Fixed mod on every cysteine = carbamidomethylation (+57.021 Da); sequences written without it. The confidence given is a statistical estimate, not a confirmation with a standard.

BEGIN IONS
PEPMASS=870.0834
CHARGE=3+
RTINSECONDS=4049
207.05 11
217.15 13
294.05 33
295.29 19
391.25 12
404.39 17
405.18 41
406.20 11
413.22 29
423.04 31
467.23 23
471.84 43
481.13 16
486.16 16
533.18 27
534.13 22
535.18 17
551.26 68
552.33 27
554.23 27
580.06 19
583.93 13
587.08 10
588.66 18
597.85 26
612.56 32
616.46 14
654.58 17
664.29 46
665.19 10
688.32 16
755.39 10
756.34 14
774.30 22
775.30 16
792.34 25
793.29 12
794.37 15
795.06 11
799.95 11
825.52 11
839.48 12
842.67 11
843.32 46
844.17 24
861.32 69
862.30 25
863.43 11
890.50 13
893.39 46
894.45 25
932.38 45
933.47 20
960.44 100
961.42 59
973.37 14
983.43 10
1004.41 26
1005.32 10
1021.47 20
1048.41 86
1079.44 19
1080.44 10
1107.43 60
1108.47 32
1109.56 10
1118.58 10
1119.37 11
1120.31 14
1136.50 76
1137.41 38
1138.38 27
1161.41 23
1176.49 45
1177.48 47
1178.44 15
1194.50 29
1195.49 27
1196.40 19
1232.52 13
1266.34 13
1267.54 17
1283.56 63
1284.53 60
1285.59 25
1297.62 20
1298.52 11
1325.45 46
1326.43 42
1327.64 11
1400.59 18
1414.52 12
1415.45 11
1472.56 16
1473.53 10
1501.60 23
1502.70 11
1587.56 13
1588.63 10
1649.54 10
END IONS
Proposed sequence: RTVEGGSSSVFSMFDQTQIQEFK (99%)
Modified residues: none | Chemical formula: C113H174N30O39S | Calculated mass: 2607.2275 Da | Precursor error: +0.3 ppm | Intensity explained: 62% | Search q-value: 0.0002 | Neutral mass: 2607.228 Da
Annotation: 294.05: y2 | 423.04: y3 | 551.26: y4 | 664.29: y5 | 792.34: y6 | 893.39: y7 | 1021.47: y8 | 1136.50: y9 | 1283.56: y10 | 1414.52: y11 | 1501.60: y12 | 486.16: b4 | 774.30: b8 | 861.32: b9 | 960.44: b10 | 1107.43: b11 | 554.23: b11(2+) | 1194.50: b12 | 597.85: b12(2+) | 1325.45: b13 | 1472.56: b14 | 1587.56: b15 | 794.37: b15(2+) | 973.37: b18(2+) | 405.18: y3-H2O | 533.18: y4-H2O | 1004.41: y8-NH3 | 756.34: b8-H2O | 843.32: b9-H2O | 588.66: b12-H2O(2+) | 932.38: a10 | 1176.49: y21(2+) or b12-H2O | 406.20: y3-H2O+i | 552.33: y4+i | 665.19: y5+i | 793.29: y6+i | 844.17: b9-H2O+i | 862.30: b9+i | 894.45: y7+i | 1005.32: y8-NH3+i | 1108.47: b11+i | 1137.41: y9+i | 1195.49: b12+i | 1284.53: y10+i | 1326.43: b13+i | 1415.45: y11+i | 1473.53: b14+i | 1502.70: y12+i | 1588.63: b15+i

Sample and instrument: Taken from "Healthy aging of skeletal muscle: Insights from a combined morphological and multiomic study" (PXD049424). The sample derives from Homo sapiens. Label-free proteomic profiling of healthy human skeletal muscle biopsies from two groups, to describe molecular differences in muscle under physiological conditions. The proteomes of the two groups were compared as part of a combined morphological, transcriptomic and proteomic study. The sample: material: skeletal muscle biopsy; clinical group: healthy (no neuromuscular disorder); extract: whole tissue protein lysate, tryptic digest. Protein digestion was performed with trypsin. Precursors were fragmented using HCD; instrument: Orbitrap Fusion Lumos. Expect fragment mass errors of up to 0.5 m/z.